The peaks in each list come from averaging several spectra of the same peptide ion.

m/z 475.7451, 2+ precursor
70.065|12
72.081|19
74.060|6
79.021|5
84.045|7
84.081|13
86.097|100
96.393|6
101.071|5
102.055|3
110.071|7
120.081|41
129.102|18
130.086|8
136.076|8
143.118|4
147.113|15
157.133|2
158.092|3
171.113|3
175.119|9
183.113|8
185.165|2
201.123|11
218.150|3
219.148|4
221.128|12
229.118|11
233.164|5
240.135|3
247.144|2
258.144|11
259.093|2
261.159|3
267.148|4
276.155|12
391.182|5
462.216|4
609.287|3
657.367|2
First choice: LDLFAN(deam)EK
Confidence in the match: 99%
Mods: deamidation on N6
Elemental formula: C43H67N9O15
Bond coverage: 6 of 7
Protein match: Fructose-1,6-bisphosphatase class 1 (fbp, P0A993)
Protein positions: 65-72
Protein's organism: Escherichia coli
Order taken from the database: L1-D2
Peak labels:
84.045  immonium E-H2O
84.081  immonium K-NH3
86.097  immonium L/I
102.055  immonium E
120.081  immonium F
129.102  y_1-H2O
130.086  y_1-NH3
147.113  y_1
201.123  a_2
229.118  b_2
233.164  internal LF-CO
258.144  y_2-H2O
261.159  internal LF
276.155  y_2
391.182  y_3
462.216  y_4
609.287  y_5

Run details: The sample was obtained from Escherichia coli. Dissociation method: HCD.